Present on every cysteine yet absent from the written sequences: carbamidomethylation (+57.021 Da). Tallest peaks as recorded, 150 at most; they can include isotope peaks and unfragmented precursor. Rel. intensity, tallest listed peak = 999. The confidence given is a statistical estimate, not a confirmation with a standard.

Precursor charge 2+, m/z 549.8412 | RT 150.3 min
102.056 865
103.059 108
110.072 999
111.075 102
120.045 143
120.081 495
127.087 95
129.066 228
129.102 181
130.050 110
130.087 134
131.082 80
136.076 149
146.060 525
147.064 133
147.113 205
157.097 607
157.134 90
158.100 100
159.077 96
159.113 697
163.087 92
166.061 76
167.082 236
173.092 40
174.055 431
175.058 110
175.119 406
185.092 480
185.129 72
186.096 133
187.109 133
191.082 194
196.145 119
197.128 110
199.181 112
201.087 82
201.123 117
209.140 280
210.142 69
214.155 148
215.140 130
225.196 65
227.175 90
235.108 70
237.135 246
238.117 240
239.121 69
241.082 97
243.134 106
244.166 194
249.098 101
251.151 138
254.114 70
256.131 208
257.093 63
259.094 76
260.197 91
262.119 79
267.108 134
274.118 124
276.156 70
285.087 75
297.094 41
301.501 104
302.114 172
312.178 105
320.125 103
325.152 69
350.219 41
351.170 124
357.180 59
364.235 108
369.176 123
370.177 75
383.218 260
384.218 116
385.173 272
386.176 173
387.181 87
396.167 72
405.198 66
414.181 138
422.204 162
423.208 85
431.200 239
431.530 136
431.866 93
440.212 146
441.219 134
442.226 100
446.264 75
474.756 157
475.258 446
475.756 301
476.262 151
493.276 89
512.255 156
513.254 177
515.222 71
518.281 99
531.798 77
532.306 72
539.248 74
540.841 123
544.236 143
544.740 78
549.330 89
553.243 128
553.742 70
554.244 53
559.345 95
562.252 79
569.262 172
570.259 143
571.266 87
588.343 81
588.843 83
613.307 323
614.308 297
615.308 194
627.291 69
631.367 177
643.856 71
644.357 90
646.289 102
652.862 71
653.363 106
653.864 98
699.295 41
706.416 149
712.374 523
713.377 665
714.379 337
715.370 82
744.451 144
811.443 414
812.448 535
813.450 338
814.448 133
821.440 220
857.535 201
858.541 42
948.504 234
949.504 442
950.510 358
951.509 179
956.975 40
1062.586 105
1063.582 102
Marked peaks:
147.113,y1
276.156,y2
405.198,y3
518.281,y4
631.367,y5
744.451,y6
857.535,y7
129.102,y1-H2O
130.087,y1-NH3
214.155,a2
540.841,parent-H2O^2
102.056,imm E
103.059,imm E iso1
858.541,y7 iso1
Rank 1: QILLLLEEK - probable, 90%
Modifications: none | Explained intensity: 10% | Observed mass: 1097.668 Da

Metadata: Conditions of this sample: organism: Gallus gallus; fraction: high-pH fraction 7. Proteins were proteolysed with trypsin. Fragmentation was carried out by HCD, with Q Exactive as the instrument.